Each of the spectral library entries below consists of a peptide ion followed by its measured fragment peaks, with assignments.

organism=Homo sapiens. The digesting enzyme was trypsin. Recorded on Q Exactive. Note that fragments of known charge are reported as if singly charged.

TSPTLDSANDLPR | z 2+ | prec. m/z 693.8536
120.0822; 266
129.0670; 157
129.1034; 403
130.0873; 176
136.0768; 335
141.0670; 125
147.1140; 328
159.0929; 164
161.0936; 218 (a2)
171.1140; 427
173.0937; 197
173.1300; 116
175.1203; 591 (y1)
178.0543; 170
181.0986; 362
183.1508; 112
185.0933; 107
186.0893; 125
187.1459; 117
196.1462; 108
197.1304; 247
199.1093; 400
201.0887; 124
201.1250; 101
214.1563; 202
215.1411; 181
225.0997; 222
242.1518; 141
255.1470; 160 (y2-17)
258.0927; 103
259.0926; 154
267.1112; 170
268.1284; 121 (b3-18)
272.1736; 282 (y2)
288.2044; 111
294.1831; 201
302.1362; 103
334.1783; 120 (y6-18^2)
353.1857; 169
370.1043; 247
385.2581; 379 (y3)
387.1376; 110
398.0997; 111
410.2073; 128
416.2647; 123
427.2224; 138 (internal PTLD)
431.1806; 128
533.2430; 647
560.2894; 132
614.3270; 113 (y5)
634.2917; 111
685.3686; 231 (y6)
702.3923; 146
743.4813; 141
772.3988; 817 (y7)
796.3472; 103
861.4221; 103
887.4293; 1000 (y8)
943.4175; 126
988.4853; 153
1000.5117; 832 (y9)
1101.5625; 672 (y10)
1111.5354; 174
1198.6222; 201 (y11)
How sure: 90%

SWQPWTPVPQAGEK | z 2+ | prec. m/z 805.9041
120.0820; 167
125.0721; 34
129.1032; 186 (y1-18)
130.0662; 113
130.0873; 49 (y1-17)
132.0822; 67
133.0770; 67
136.0766; 268
140.1442; 33
141.1033; 41
147.1136; 89 (y1)
155.0712; 71
155.0828; 40
157.0619; 37
159.0927; 294 (imm W)
169.0985; 41
169.1346; 53 (internal PV-28)
173.1300; 52
174.1615; 44
175.1205; 108
178.0545; 96
187.0882; 86
197.1303; 52 (internal PV)
199.1819; 34
201.1250; 49
203.1040; 46
208.1095; 49
209.1303; 33
210.0264; 81
212.1045; 34
215.1411; 49
225.1012; 32
226.1201; 94 (internal QP)
228.1368; 37
233.1305; 64
244.1680; 34
246.1254; 312 (a2)
256.1456; 62 (internal PW-28)
261.1566; 47
274.1205; 245 (b2)
283.1428; 35
284.1414; 166 (internal PW)
288.2040; 31
297.1584; 68 (internal PQA)
333.1782; 32 (y3)
367.1795; 40 (internal PWT-18)
368.1973; 271
385.1903; 88 (internal PWT)
402.1778; 35 (b3)
404.2171; 143 (y4)
461.2028; 1000
483.2203; 92 (internal PQAGE)
506.2722; 48
560.2812; 41
594.2910; 32
611.3162; 77 (y6-18)
629.3297; 979 (y6)
718.3574; 31
788.4069; 39
825.4530; 438 (y8)
831.4478; 35
926.5038; 183 (y9)
1209.6300; 210 (y11)
1278.6987; 31
How sure: 99%

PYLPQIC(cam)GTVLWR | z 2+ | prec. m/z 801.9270
120.0820; 123
129.1037; 34
136.0769; 101 (imm Y)
141.0560; 13
147.1142; 23
155.0716; 33
158.0940; 15 (y1-17)
159.0931; 37 (imm W)
173.1302; 15 (internal TV-28)
175.1206; 100 (y1)
178.0546; 72
183.1512; 16 (internal LP-28)
185.1660; 23 (internal VL-28)
197.1301; 15
198.1251; 35 (internal PQ-28)
201.1254; 16 (internal TV)
210.0271; 123
211.1461; 18 (internal LP)
212.1043; 14
213.1616; 26 (internal VL)
214.1588; 15 (internal QI-28)
215.6158; 13
226.1205; 183 (internal PQ)
227.1045; 16
233.1304; 528 (a2)
242.1520; 17 (internal QI)
249.1623; 16
261.1255; 539 (b2)
263.1420; 40
339.2054; 70 (internal LPQ)
344.1740; 13 (y2-17)
361.1998; 28 (y2)
374.2100; 42 (b3)
430.2249; 46
474.2869; 20 (y3)
481.2121; 13
499.2377; 13 (internal PQIC(cam))
531.2623; 14
573.3528; 20 (y4)
639.2980; 13
657.3082; 14 (internal PQIC(cam)GT)
712.3719; 30
731.4265; 94 (y6)
738.3658; 28
756.3818; 14
765.0311; 23
869.4531; 18
891.4575; 262 (y7)
937.4675; 19
988.6313; 25
1004.5451; 240 (y8)
1074.5615; 14
1108.5352; 17
1114.5887; 24 (y9-18)
1115.5791; 44 (y9-17)
1132.6021; 102 (y9)
1185.6312; 26
1194.6187; 13
1212.6331; 60 (y10-17)
1229.6562; 1000 (y10)
1232.6494; 15
1342.7441; 81 (y11)
1384.6625; 14
1505.8057; 24 (y12)
How sure: 99%

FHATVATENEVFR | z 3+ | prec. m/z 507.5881
120.0819; 873 (imm F)
123.1180; 136
129.0671; 165
129.1033; 879
130.0661; 204
130.0874; 270
136.0767; 444
140.1443; 304
143.1188; 178
147.1139; 426
155.0823; 131
157.0985; 102
157.1349; 168
158.0934; 229 (y1-17)
159.0927; 420
166.0630; 146
170.0611; 134
173.1301; 301 (internal TV-28)
175.1203; 1000 (y1)
178.0544; 118
183.1146; 108 (internal TV-18)
183.1498; 122
185.1662; 320
187.1460; 111
189.0885; 170
190.0987; 122
197.1301; 310
201.1249; 259 (internal TV)
209.1057; 186 (internal HA)
210.0267; 127
215.1406; 577
216.0991; 106 (internal EN-28)
217.0831; 221
226.0842; 106 (internal EN-18)
227.1040; 189
244.0943; 220 (internal EN)
257.1411; 133 (a2)
258.1431; 157
268.1097; 190
272.1732; 168
285.1362; 862 (b2)
305.1622; 304 (y2-17)
322.1897; 488 (y2)
356.1735; 395 (b3)
363.1906; 112
421.2582; 321 (y3)
439.2125; 295 (b4-18)
457.2211; 200 (b4)
501.3180; 120
509.2221; 378
509.3771; 329
538.2851; 210 (b5-18)
549.2721; 103
550.3030; 235 (y4)
556.3074; 143
586.3334; 134
627.3291; 113 (b6)
647.3198; 202 (y5-17)
664.3447; 576 (y5)
687.3839; 106
701.3635; 107
775.3743; 348 (y6-18)
793.3910; 127 (y6)
832.4012; 168
How sure: 99%

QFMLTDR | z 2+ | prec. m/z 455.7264
120.0819; 872 (imm F)
127.0878; 80
129.0668; 144
129.1033; 578
130.0661; 131
130.0872; 139
132.0821; 96
136.0767; 608
140.1441; 61
141.1035; 80
143.1188; 71
147.1138; 187
155.0827; 59
156.0779; 49
157.1345; 49
158.0936; 227 (y1-17)
159.0927; 296
169.0985; 52
169.1351; 61
170.0613; 176
173.1298; 67
175.1203; 1000 (y1)
183.1146; 61
184.0980; 261
185.1659; 57
186.0913; 48
186.1253; 85
187.1456; 235
197.1300; 215
199.1820; 57
201.1250; 86
203.1201; 48
215.1405; 193
217.0837; 48
217.1381; 107
223.1566; 56
230.1311; 337
231.1146; 247
235.1088; 86
244.1671; 57
248.1405; 73 (a2)
258.1259; 113 (b2-18)
271.1764; 87
285.1412; 69
287.1772; 57
288.2051; 588
290.1473; 58 (y2)
292.1571; 122
360.2013; 73
374.1690; 54 (y3-17)
386.1858; 72
391.1968; 245 (y3)
416.2171; 66
461.2516; 84
504.2803; 369 (y4)
520.2799; 186
561.3034; 54
562.3010; 119
608.3212; 170
635.3192; 548 (y5)
723.3445; 109
746.4650; 55
782.3944; 59 (y6)
807.4780; 181
How sure: 99%

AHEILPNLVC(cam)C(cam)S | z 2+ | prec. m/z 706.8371
120.0819; 467
129.1034; 559
130.0664; 117
130.0874; 187
133.0441; 529 (imm C(cam))
133.0869; 161
136.0768; 488
139.0512; 150
141.1036; 82
143.1190; 222
147.1138; 342
155.0714; 113
159.0927; 366
173.1299; 125
175.1203; 333
178.0662; 512
183.1138; 111
183.1505; 137
185.0573; 171
185.1662; 183
187.1455; 225
197.1303; 124
199.1817; 128
201.1250; 435
209.1055; 513 (b2)
212.1048; 321
213.1616; 186
215.1409; 134
227.1032; 115
228.1360; 81
229.1205; 83
242.1517; 137
248.0722; 146 (y2-18)
249.0556; 93
266.0822; 562 (y2)
267.1106; 139
293.0765; 97
306.1204; 111
312.2292; 107
315.2051; 97
321.0709; 322
324.1330; 145
325.1894; 303 (internal LPN)
338.1483; 1000 (b3)
373.2125; 230
408.1056; 92 (y3-18)
408.1890; 124
423.2417; 103 (a4)
424.2592; 116 (internal PNLV)
426.1133; 421 (y3)
451.2339; 901 (b4)
454.1778; 97
499.2379; 127
521.2787; 108
536.3228; 188 (a5)
564.3188; 814 (b5)
615.2887; 89
627.3389; 101
775.4172; 596 (b7)
791.4028; 132
888.5060; 311 (b8)
906.4226; 334
927.5195; 134
1092.5046; 525
How sure: 99%